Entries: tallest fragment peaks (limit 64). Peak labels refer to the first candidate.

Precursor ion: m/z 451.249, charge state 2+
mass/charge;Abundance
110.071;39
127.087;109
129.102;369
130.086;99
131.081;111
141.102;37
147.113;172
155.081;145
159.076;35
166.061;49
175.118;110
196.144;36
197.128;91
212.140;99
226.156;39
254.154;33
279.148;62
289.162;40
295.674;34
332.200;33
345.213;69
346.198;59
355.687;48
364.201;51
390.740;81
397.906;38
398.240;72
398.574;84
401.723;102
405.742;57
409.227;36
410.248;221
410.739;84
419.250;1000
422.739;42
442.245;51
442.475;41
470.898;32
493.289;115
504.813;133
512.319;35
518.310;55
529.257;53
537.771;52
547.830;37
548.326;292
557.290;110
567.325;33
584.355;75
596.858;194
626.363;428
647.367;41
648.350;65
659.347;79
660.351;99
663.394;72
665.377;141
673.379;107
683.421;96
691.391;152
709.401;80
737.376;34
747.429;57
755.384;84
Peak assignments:
m/z 147.11: y1+
m/z 345.21: y3+
m/z 648.35: y5+
m/z 747.43: y6+
m/z 422.74: y7++
m/z 155.08: b2+
m/z 254.15: b3+
m/z 410.25: b4+
m/z 557.29: b5+
m/z 279.15: b5++
m/z 755.38: b7+
m/z 129.10: y1-H2O+
m/z 130.09: y1-NH3+
m/z 584.36: y5-CH4SO+
m/z 683.42: y6-CH4SO+
m/z 390.74: y7-CH4SO++
m/z 493.29: b5-CH4SO+
m/z 691.39: b7-CH4SO+
m/z 737.38: b7-H2O+
m/z 127.09: a2+
m/z 226.16: a3+
m/z 419.25: precursor-CH4SO++
m/z 442.25: precursor-H2O++
Sequence: GPVRM(ox)PTK
Confidence in the match: very high, 99%
Monoisotopic mass: 900.4851 Da | Bond coverage: 6 of 7 | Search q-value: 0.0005 | Species: Homo sapiens

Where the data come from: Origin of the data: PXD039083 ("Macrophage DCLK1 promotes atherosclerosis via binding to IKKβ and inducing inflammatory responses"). The analysed material came from Homo sapiens. Conditions of this sample: strain: HEK293T; material: cell lysate immunoprecipitate; genotype: Flag-DCLK1 overexpression; extract: co-immunoprecipitation. Proteolysis was carried out with trypsin. Mass spectrometer Q Exactive Plus, fragmentation HCD.